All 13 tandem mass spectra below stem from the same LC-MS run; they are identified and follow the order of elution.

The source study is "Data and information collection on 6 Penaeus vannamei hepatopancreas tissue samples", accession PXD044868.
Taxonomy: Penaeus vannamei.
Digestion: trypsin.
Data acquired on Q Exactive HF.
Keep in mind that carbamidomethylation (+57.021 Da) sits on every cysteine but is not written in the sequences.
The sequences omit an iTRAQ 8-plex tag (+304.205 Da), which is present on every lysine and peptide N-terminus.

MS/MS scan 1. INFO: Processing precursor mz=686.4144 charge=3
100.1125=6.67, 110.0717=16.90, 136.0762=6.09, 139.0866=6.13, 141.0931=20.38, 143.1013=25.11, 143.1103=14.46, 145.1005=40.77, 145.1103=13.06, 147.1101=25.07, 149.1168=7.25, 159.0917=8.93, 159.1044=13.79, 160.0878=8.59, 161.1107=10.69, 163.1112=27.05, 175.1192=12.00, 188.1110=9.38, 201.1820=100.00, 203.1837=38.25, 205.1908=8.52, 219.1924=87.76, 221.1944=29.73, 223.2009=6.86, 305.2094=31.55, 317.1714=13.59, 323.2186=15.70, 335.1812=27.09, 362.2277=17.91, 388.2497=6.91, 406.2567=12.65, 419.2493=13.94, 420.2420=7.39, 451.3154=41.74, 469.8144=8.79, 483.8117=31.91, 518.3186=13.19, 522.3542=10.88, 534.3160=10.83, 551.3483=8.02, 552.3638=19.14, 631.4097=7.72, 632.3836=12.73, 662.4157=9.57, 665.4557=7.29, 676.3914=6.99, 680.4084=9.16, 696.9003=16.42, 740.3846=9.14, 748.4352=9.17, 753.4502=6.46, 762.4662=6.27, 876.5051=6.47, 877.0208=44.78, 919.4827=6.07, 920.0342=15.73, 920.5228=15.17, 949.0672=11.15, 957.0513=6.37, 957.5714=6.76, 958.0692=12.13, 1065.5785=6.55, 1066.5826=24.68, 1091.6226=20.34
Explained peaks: y1+ +K 451.32 | y2+ +T 552.36 | y3+ +L 665.46 | y7+ 1091.62 | y8++ +K 762.47 | b1+ +T 406.26 | b2+ +Q 534.32 | b3++ +K 483.81 | b6++ +PAE 632.38 | b7++ +E 696.90 | b8++ +L 753.45 | parent-H2O+++ 680.41 | intact tag 305.21
Assignment: TQKPAEELTK
Confidence: near certain
Chemical formula: C70[13C]21H157N22[15N]3O27 | Calculated monoisotopic mass: 2056.2296 Da

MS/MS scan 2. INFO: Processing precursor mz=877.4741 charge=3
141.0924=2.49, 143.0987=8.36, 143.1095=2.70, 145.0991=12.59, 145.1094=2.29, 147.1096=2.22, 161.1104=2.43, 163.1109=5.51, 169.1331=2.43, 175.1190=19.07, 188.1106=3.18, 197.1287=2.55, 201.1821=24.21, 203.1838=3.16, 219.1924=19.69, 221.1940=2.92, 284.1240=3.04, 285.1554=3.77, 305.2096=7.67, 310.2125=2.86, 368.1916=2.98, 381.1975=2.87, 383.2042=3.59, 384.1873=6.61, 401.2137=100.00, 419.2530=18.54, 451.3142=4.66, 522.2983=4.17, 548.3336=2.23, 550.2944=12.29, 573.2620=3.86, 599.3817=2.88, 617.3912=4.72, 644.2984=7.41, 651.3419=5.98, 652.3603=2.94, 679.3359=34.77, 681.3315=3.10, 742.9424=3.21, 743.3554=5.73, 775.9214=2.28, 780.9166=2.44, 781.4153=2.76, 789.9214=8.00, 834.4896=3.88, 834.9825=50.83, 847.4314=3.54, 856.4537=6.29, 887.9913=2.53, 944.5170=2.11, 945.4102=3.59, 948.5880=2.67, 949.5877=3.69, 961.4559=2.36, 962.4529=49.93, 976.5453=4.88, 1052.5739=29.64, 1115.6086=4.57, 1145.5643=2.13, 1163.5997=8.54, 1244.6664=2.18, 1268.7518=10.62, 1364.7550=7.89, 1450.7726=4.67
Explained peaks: y1+ +R 175.12 | y3+ +PE 401.21 | y5+ +GD 573.26 | y6+ +A 644.30 | y7+ +V 743.36 | y8+ +L 856.45 | y10+ +PV 1052.57 | y11++ +K 742.94 | y13++ +PS 834.98 | y16++ +PAD 976.55 | b1+ +N 419.25 | b2+ +M 550.29 | b3+ +E 679.34 | b5+ +PA 847.43 | b6+ +D 962.45 | b9++ +PSK 789.92 | b11++ +PV 887.99 | b12++ +L 944.52 | b16++ 1115.61 | y3-H2O+ 383.20 | y3-NH3+ 384.19 | b9-H2O++ 780.92 | b9-NH3++ 781.42 | a2+ 522.30 | a3+ 651.34 | int(PV-CO) 169.13 | int(PV) 197.13 | int(PAD) 284.12 | int(PVL) 310.21 | int(PSK-H2O) 599.38 | int(PSK) 617.39 | intact tag 305.21
Assignment: NMEPADPSKPVLVAGDPER
Confidence: near certain
Chemical formula: C100[13C]14H188N30[15N]2O36S | Calculated monoisotopic mass: 2629.3995 Da

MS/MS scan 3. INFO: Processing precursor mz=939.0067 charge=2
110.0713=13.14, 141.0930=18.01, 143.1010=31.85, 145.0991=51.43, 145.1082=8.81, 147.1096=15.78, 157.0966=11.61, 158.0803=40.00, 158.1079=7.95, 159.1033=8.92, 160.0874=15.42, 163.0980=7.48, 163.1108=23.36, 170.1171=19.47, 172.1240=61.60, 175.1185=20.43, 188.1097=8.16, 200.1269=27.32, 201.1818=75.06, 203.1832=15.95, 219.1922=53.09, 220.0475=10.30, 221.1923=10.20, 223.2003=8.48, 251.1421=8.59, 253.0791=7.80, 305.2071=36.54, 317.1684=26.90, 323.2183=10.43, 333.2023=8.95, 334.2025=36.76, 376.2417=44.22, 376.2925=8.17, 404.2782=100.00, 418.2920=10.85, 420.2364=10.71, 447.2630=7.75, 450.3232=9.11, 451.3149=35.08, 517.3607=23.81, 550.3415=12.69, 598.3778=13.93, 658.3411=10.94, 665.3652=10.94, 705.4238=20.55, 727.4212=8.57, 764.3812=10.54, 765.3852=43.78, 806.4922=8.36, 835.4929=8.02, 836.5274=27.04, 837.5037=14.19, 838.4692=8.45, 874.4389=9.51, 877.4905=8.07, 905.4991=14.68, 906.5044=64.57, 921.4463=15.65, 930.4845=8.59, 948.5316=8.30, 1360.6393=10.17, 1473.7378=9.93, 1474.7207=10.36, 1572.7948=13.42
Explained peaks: y1+ +K 451.31 | y2+ +F 598.38 | y3+ +E 727.42 | y10+ 1360.64 | y11+ +I 1473.74 | b1+ +V 404.28 | b2+ +I 517.36 | b6+ 877.49 | b7+ +A 948.53 | a1+ 376.29 | parent-NH3++ 930.48
Assignment: VIGSSEASDEFK
Confidence: near certain
Chemical formula: C68[13C]14H133N19[15N]2O28 | Calculated monoisotopic mass: 1876.0039 Da

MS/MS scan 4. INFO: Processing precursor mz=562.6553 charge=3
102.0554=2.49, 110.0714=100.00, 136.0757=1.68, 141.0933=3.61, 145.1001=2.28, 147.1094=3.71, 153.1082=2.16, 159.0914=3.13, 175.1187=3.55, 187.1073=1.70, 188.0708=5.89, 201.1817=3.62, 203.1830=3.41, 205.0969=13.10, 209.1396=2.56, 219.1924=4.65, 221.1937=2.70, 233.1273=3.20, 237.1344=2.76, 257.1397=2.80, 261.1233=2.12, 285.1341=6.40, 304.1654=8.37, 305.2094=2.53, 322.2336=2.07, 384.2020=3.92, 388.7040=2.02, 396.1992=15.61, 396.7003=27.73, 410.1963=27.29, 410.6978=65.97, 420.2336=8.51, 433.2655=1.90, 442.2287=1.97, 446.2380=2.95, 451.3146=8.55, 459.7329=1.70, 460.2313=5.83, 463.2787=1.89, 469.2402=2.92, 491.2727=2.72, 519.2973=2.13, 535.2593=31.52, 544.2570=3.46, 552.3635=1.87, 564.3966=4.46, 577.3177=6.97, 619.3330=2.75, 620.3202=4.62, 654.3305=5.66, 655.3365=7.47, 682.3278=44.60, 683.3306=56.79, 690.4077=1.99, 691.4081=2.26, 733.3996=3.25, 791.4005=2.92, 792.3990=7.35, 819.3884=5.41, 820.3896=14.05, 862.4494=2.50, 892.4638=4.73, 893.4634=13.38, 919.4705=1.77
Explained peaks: y1+ +K 451.31 | y2+ +L 564.40 | b2+ +AD 491.27 | b3+ +E 620.32 | b4+ +L 733.40 | b5+ +E 862.45 | a2+ 463.28 | Imm-E 102.06 | Imm-Y 136.08 | intact tag 305.21
Assignment: ADELEPYLK
Confidence: very likely
Chemical formula: C63[13C]14H124N16[15N]2O23 | Calculated monoisotopic mass: 1684.9497 Da

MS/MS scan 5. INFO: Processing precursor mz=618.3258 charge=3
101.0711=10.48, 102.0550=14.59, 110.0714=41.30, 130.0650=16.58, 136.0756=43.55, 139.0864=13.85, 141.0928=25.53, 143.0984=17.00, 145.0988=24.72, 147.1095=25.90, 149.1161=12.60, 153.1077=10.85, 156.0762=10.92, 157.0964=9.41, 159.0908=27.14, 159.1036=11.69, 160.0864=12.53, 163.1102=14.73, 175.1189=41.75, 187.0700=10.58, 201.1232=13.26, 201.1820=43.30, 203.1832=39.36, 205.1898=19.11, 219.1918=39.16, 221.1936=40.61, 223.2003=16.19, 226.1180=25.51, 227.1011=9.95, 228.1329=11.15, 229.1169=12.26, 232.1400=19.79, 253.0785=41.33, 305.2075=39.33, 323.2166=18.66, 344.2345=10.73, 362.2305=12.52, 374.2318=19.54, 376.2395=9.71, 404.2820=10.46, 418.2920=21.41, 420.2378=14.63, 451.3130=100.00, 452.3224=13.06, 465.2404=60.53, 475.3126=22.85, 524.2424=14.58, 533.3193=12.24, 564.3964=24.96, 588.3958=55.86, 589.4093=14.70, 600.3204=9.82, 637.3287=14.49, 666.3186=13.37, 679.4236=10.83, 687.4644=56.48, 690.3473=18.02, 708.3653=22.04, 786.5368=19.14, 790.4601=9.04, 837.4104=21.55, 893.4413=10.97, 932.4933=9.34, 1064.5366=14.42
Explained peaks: y1+ +R 175.12 | y2+ +G 232.14 | y4+ +YE 524.24 | y5+ +L 637.33 | y6+ +A 708.37 | y7+ +E 837.41 | y9+ +NL 1064.54 | b1+ +C 465.24 | b3+ +PQ 690.35 | y8-H2O+ 932.49 | Imm-Q 101.07 | Imm-E 102.06 | Imm-Y 136.08
Assignment: CPQVNLEALYEGR
Confidence: near certain
Chemical formula: C73[13C]7H129N22[15N]O25S | Calculated monoisotopic mass: 1851.9456 Da

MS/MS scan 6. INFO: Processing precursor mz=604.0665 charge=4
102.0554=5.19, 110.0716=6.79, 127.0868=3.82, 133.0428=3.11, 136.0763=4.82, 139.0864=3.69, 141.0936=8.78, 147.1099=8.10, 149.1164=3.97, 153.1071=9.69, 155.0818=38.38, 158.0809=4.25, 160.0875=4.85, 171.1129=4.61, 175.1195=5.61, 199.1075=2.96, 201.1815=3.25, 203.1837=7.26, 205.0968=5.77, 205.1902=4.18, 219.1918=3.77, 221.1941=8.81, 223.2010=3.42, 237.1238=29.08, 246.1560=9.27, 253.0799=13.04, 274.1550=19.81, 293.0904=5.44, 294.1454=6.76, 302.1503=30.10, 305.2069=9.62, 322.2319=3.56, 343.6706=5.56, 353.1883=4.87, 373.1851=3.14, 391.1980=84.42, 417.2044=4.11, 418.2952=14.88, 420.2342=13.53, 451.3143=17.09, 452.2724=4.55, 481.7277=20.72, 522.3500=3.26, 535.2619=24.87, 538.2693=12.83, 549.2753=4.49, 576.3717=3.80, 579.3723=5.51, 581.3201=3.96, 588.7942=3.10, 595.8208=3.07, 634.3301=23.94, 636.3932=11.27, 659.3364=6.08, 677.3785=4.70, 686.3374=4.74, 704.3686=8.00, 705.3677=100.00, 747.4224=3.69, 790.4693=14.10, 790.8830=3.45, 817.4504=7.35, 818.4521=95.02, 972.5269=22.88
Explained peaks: y1+ +K 451.31 | y2+ +A 522.35 | y3+ +G 579.37 | y4+ +G 636.39 | b1+ +D 420.23 | b2+ +E 549.28 | b3+ +H 686.34 | b3++ 343.67 | b4++ +F 417.20 | b5++ +E 481.73 | b6++ +I 538.27 | b8++ +EL 659.34 | Imm-E 102.06 | Imm-H 110.07
Assignment: DEHFEIELFDPTGGAK
Confidence: very likely
Chemical formula: C95[13C]14H165N25[15N]2O34 | Calculated monoisotopic mass: 2412.2423 Da

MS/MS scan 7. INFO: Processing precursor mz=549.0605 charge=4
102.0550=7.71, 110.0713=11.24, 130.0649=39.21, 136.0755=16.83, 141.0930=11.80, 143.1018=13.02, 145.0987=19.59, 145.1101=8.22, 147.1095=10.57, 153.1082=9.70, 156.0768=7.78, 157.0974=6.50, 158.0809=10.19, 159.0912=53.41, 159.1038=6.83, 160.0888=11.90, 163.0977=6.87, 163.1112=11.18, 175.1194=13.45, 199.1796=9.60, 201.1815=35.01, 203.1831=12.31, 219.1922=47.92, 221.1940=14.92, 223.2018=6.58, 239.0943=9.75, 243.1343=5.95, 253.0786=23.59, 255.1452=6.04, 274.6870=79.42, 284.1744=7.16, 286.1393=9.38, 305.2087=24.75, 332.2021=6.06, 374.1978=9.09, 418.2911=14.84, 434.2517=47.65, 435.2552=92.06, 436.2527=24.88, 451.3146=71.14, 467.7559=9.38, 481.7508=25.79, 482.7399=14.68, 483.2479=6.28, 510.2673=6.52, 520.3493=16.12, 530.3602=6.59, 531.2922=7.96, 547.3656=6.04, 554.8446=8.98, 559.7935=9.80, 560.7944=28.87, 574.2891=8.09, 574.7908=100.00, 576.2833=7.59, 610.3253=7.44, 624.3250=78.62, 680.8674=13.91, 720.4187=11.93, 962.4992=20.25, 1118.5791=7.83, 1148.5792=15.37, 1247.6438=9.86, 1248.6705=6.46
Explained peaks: y1+ +K 451.31 | y2++ +P 274.69 | y3++ +D 332.20 | y4+ +G 720.42 | b5+ 962.50 | b5++ 481.75 | b6+ +W 1148.58 | b6++ 574.79 | b7+ +V 1247.64 | b7++ 624.33 | b8++ +I 680.87 | y2-H2O+ 530.36 | int(IGD) 286.14 | Imm-E 102.06 | Imm-W 159.09
Assignment: REEGWWVIIGDPK
Confidence: near certain
Chemical formula: C88[13C]14H157N25[15N]2O26 | Calculated monoisotopic mass: 2192.2203 Da

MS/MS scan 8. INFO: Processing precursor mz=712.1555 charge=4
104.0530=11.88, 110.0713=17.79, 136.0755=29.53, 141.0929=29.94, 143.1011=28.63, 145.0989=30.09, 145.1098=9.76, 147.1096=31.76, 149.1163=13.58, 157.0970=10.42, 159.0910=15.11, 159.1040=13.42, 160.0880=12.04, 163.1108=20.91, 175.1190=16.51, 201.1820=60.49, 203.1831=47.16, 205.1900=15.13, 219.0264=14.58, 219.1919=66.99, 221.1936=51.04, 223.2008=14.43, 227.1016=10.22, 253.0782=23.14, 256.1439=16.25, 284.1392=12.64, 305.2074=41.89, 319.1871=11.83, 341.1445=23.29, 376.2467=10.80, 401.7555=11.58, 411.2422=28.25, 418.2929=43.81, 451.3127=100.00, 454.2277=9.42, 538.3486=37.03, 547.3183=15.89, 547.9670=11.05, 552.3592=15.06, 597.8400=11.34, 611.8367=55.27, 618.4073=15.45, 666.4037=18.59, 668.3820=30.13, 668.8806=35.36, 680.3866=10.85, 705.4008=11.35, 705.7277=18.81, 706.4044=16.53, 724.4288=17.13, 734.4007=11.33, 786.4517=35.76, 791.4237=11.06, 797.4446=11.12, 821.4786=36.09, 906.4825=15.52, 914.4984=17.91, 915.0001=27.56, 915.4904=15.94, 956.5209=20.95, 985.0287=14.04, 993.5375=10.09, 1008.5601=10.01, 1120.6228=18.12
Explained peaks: y1+ +K 451.31 | y2+ +S 538.35 | y3+ +W 724.43 | y4+ +P 821.48 | y4++ 411.24 | b1+ +I 418.29 | b3+ +TV 618.41 | b6+ +FNE 1008.56 | b8++ +MK 786.45 | b11++ +PEN 956.52 | y3-H2O+ 706.40 | int(PEN) 341.14 | int(PENI) 454.23 | Imm-M 104.05 | Imm-W 159.09
Assignment: ITVFNEMKPENIPWSK
Confidence: near certain
Chemical formula: C110[13C]21H209N30[15N]3O34S | Calculated monoisotopic mass: 2844.5976 Da

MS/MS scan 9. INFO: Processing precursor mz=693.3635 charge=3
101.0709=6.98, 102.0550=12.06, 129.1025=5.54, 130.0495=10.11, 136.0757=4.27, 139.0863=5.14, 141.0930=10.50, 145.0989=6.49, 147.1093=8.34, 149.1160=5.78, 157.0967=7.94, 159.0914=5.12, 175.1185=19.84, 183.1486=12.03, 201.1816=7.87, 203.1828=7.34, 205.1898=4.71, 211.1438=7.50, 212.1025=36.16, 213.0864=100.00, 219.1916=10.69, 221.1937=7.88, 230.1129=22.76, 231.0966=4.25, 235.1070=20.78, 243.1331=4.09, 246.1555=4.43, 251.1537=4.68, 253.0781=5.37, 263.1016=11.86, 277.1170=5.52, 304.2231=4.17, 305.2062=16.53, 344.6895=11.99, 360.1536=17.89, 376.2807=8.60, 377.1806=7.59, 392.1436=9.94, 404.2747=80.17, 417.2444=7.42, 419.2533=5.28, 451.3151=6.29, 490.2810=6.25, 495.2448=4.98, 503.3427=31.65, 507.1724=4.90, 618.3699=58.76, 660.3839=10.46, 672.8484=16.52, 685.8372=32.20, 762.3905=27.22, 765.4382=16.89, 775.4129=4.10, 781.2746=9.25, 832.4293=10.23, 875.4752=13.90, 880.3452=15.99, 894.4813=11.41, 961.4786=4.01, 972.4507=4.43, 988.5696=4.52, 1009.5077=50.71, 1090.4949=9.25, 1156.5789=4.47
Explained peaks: y1+ +R 175.12 | y2+ +A 246.16 | y4+ +MI 490.28 | y6+ +GI 660.38 | y7+ +D 775.41 | y8+ +G 832.43 | y9+ +E 961.48 | b1+ +N 419.25 | b4+ +IDD 762.39 | b5+ +I 875.48 | b6+ +I 988.57 | Imm-E 102.06
Assignment: NIDDIIEEGDGIMIAR
Confidence: very likely
Chemical formula: C81[13C]7H148N23[15N]O31S | Calculated monoisotopic mass: 2077.0668 Da

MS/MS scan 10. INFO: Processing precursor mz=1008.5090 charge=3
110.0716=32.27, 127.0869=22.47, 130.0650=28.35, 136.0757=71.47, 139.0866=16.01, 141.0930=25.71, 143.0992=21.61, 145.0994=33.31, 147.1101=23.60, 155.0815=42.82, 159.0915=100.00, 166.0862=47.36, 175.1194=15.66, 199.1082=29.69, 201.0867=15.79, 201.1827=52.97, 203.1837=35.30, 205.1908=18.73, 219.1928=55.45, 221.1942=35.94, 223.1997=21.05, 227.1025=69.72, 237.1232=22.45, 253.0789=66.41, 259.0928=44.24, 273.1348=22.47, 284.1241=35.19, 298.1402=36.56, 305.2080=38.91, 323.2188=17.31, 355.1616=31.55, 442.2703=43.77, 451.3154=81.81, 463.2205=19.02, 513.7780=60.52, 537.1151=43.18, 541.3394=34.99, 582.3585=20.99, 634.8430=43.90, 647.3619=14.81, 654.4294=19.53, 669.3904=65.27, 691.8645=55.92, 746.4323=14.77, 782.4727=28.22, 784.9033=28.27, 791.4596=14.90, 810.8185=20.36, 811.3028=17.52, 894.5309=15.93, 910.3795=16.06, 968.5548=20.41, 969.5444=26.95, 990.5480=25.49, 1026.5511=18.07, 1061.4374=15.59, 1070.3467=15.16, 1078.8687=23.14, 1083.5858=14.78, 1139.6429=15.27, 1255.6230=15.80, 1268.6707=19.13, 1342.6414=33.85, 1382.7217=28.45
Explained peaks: y1+ +K 451.32 | y2+ +M 582.36 | y3+ +S 669.39 | y4+ +I 782.47 | y6+ +GE 968.55 | y9+ +GDD 1255.62 | y10+ +S 1342.64 | b1+ +H 442.27 | b2+ +V 541.34 | b3+ +I 654.43 | b6+ +EAD 969.54 | b7+ +G 1026.55 | b7++ 513.78 | b8+ +L 1139.64 | b9+ +E 1268.67 | b9++ 634.84 | b10+ +N 1382.72 | b10++ 691.86 | b11++ +W 784.90 | Imm-H 110.07 | Imm-W 159.09
Assignment: HVIEADGLENWLSGDDGEISMK
Confidence: near certain
Chemical formula: C117[13C]14H207N33[15N]2O44S | Calculated monoisotopic mass: 3022.5167 Da

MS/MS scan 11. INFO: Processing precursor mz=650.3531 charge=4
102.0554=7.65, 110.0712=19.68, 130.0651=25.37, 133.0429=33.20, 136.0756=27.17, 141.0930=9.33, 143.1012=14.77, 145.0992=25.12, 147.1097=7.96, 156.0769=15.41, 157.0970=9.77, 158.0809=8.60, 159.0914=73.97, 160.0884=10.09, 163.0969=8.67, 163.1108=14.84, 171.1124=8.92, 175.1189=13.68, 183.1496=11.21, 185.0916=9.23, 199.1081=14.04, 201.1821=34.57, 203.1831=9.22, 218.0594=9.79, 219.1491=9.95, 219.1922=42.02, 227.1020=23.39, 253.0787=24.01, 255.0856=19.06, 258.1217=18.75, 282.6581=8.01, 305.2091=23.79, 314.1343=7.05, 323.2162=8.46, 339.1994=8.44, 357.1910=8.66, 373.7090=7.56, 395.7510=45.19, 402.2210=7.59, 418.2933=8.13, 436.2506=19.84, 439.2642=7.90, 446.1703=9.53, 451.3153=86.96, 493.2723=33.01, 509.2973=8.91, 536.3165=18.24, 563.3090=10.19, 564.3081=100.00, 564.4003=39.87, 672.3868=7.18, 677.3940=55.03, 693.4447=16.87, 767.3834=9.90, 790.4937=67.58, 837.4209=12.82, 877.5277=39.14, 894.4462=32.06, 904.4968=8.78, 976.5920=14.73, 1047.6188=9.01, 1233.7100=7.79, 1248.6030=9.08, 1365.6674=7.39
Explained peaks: y1+ +K 451.32 | y2+ +L 564.40 | y3+ +E 693.44 | y4+ +P 790.49 | y4++ 395.75 | y5+ +S 877.53 | y5++ 439.26 | y6+ +V 976.59 | y8+ +WA 1233.71 | b1+ +M 436.25 | b2+ +G 493.27 | b3+ +A 564.31 | b4+ +I 677.39 | b5+ +C 837.42 | b6+ +G 894.45 | b11+ 1365.67 | b10-H2O+ 1248.60 | a3+ 536.32 | int(SP-CO) 157.10 | int(GL) 171.11 | int(SP) 185.09 | int(PE-CO) 199.11 | int(CG) 218.06 | int(PE) 227.10 | int(WA) 258.12 | int(SPE) 314.13 | int(VWA) 357.19 | int(CGLD) 446.17 | Imm-E 102.06 | Imm-C(cam) 133.04 | Imm-W 159.09 | intact tag 305.21
Assignment: MGAICGLDGSVWAVSPELK
Confidence: near certain
Chemical formula: C101[13C]14H188N28[15N]2O33S2 | Calculated monoisotopic mass: 2597.3807 Da

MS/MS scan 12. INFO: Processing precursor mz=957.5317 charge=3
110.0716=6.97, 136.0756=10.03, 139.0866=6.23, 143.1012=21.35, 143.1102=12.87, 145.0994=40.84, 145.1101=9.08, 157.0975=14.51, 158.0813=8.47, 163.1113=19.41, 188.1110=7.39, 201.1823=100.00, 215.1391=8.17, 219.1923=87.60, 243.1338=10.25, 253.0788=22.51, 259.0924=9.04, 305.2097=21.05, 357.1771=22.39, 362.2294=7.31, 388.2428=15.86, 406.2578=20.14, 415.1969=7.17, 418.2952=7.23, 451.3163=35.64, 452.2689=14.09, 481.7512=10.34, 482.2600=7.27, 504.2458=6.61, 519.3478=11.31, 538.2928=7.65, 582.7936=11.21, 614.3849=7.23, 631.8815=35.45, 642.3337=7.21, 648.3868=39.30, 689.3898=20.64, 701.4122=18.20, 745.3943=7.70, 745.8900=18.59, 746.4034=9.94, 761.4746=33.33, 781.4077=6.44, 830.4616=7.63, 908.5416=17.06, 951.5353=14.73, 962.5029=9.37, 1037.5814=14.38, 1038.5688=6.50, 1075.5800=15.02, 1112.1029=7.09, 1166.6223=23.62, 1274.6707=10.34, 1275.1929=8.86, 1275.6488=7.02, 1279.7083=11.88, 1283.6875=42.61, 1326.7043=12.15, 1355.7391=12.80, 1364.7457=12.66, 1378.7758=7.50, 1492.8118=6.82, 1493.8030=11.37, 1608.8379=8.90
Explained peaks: y1+ +K 451.32 | y2+ +Y 614.38 | y3+ +S 701.41 | y4+ +E 830.46 | y5++ +K 631.88 | y6++ +D 689.39 | y7+ +D 1492.81 | y13++ 1112.10 | b1+ +T 406.26 | b2+ +L 519.35 | b3+ +E 648.39 | b4+ +L 761.47 | b5+ +F 908.54 | b6+ +E 1037.58 | b7+ +E 1166.62 | b8+ +I 1279.71 | b9+ +V 1378.78 | b10+ +D 1493.80 | b11+ +D 1608.84 | parent-H2O+++ 951.54 | Imm-Y 136.08 | intact tag 305.21
Assignment: TLELFEEIVDDKESYK
Confidence: near certain
Chemical formula: C109[13C]21H208N27[15N]3O41 | Calculated monoisotopic mass: 2869.5729 Da

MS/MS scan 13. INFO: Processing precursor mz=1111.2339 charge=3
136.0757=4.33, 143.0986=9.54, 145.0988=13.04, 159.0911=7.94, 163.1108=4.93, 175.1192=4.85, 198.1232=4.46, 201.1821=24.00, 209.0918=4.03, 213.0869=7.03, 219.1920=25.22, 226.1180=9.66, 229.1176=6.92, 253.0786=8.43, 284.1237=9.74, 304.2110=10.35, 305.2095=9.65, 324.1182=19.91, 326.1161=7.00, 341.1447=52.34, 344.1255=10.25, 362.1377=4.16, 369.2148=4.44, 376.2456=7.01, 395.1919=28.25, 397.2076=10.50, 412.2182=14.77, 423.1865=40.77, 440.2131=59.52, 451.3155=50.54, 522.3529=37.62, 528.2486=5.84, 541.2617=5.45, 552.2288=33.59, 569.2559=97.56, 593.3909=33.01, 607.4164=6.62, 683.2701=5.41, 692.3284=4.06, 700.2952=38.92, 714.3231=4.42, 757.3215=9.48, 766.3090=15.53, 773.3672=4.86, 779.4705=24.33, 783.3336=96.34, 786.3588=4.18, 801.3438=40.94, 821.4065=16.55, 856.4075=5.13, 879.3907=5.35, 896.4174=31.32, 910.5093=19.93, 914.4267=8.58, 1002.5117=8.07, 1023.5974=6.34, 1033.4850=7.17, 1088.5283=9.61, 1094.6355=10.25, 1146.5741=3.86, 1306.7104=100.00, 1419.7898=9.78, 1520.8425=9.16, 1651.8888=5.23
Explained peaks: y1+ +R 175.12 | y2+ +K 607.42 | y2++ 304.21 | b1+ +A 376.25 | b5+ 821.41 | b7+ +PD 1033.49 | b8+ +I 1146.57 | y6-NH3++ 541.26 | Imm-W 159.09 | intact tag 305.21
Assignment: AGSWDPDIASQLFDLAELCTDDKR
Confidence: very likely
Chemical formula: C131[13C]14H227N37[15N]2O48S | Calculated monoisotopic mass: 3330.6652 Da